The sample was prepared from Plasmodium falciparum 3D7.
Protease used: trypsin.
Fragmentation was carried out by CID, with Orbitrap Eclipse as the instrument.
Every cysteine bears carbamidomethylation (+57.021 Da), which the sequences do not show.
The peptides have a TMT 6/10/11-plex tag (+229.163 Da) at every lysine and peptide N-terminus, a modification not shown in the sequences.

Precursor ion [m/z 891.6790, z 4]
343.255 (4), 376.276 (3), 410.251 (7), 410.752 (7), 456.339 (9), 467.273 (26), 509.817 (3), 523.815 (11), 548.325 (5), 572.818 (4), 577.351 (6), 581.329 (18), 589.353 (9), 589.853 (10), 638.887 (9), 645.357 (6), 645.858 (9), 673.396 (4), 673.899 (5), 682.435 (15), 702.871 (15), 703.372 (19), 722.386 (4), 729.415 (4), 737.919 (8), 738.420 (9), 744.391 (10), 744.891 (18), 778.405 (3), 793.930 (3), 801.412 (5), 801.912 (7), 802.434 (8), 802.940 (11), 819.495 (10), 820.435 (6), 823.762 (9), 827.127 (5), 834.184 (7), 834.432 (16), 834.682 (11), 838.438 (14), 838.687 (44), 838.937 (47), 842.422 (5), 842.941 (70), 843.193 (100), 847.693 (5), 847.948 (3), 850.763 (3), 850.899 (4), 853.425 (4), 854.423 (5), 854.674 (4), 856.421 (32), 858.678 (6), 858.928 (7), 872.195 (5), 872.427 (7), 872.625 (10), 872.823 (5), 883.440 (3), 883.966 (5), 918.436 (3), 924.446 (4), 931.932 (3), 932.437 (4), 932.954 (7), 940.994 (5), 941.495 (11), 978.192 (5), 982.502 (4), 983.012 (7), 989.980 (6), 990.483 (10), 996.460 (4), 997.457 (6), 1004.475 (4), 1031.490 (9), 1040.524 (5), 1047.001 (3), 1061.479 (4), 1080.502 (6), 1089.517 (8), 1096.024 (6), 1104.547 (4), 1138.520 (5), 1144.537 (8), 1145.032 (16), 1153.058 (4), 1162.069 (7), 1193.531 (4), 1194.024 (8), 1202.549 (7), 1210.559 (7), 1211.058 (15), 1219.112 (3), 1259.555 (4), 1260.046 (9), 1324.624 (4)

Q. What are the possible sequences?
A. ILPEHNIDQDT(+79.97)NYEES(+79.97)VKNENSK, probability 0.99

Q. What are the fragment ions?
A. 343.255 (b1), 376.276 (y1), 410.251 (b5++), 456.339 (b2), 467.273 (b6++), 523.815 (b7++), 572.818 (b8-NH3++), 577.351 (y3), 581.329 (b8++), 589.353 (y6++), 589.853 (y6++ M+1), 638.887 (y7++), 645.357 (b9++), 645.858 (b9++ M+1), 673.396 (y8-H3PO4++), 673.899 (y8-H3PO4++ M+1), 682.435 (b4), 702.871 (b10++), 703.372 (b10++ M+1), 722.386 (y8++), 737.919 (y9-H3PO4++), 738.420 (y9-H3PO4++ M+1), 744.391 (b11-H3PO4++), 801.412 (b12-H3PO4++), 801.912 (b12-H3PO4++ M+1), 802.434 (y5-H2O), 819.495 (b5), 820.435 (y5), 842.422 (y10-H2O++), 883.966 (y11-H3PO4++), 924.446 (y11-NH3++), 931.932 (b13++), 932.437 (b13++ M+1), 932.954 (y11++), 940.994 (y12-H3PO4++), 989.980 (y12++), 990.483 (y12++ M+1), 996.460 (b14++), 1210.559 (y16-H3PO4++), 1211.058 (y16-H3PO4++ M+1), 1259.555 (y16++), 1260.046 (y16++ M+1)

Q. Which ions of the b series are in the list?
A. b1, b2, b4, b5, b6, b7, b8, b9, b10, b13 and b14.

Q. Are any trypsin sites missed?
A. Yes, 1; the enzyme did not cut after K18.

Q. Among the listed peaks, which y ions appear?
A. y1, y3, y5, y6, y7, y8, y11, y12 and y16.

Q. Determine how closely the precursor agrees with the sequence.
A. Since the calculated m/z is 891.6782, the error works out to +0.9 ppm.